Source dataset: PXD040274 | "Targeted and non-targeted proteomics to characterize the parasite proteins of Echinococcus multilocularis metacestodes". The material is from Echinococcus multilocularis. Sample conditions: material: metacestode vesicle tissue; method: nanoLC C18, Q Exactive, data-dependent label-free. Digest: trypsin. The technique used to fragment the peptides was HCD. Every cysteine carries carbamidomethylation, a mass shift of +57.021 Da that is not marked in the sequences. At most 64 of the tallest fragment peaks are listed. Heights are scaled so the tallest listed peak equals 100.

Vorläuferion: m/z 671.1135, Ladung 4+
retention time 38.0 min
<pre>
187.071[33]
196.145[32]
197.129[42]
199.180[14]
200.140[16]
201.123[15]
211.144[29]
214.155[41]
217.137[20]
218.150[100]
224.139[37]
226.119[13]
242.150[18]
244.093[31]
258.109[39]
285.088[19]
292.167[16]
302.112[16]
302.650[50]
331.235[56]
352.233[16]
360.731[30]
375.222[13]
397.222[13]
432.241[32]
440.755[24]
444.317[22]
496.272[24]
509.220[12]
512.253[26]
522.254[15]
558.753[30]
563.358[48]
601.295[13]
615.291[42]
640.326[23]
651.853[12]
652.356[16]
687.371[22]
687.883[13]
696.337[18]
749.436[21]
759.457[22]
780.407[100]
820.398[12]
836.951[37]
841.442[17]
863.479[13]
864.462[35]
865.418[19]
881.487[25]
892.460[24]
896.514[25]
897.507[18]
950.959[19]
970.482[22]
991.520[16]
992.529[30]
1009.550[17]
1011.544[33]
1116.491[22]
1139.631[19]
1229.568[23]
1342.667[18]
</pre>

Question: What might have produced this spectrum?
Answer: QLKPLWDQLGEAYKDHSEVIIAK, probability 99%

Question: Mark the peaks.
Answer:
| m/z | ion |
|---|---|
| 218.150 | y2 |
| 331.235 | y3 |
| 444.317 | y4 |
| 759.457 | y7 |
| 896.514 | y8 |
| 1011.544 | y9 |
| 1139.631 | y10 |
| 651.853 | y11++ |
| 687.371 | y12++ |
| 780.407 | y14++ |
| 836.951 | y15++ |
| 242.150 | b2 |
| 881.487 | b7 |
| 1009.550 | b8 |
| 200.140 | y2-H2O |
| 201.123 | y2-NH3 |
| 892.460 | y16-NH3++ |
| 224.139 | b2-H2O |
| 352.233 | b3-H2O |
| 563.358 | b5-NH3 |
| 749.436 | b6-NH3 |
| 375.222 | b6-NH3++ |
| 863.479 | b7-H2O |
| 864.462 | b7-NH3 |
| 432.241 | b7-H2O++ |
| 991.520 | b8-H2O |
| 992.529 | b8-NH3 |
| 496.272 | b8-H2O++ |
| 214.155 | a2 |
| 187.071 | int. GE |
| 211.144 | int. PL |
| 244.093 | int. DQ |
| 258.109 | int. GEA |
| 292.167 | int. YK |
| 302.112 | int. WD |
| 397.222 | int. PLW |
| 512.253 | int. PLWD |
| 652.356 | y11++ M+1 |

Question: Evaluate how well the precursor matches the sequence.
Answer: The computed m/z is 671.1129; the error is therefore +0.9 ppm.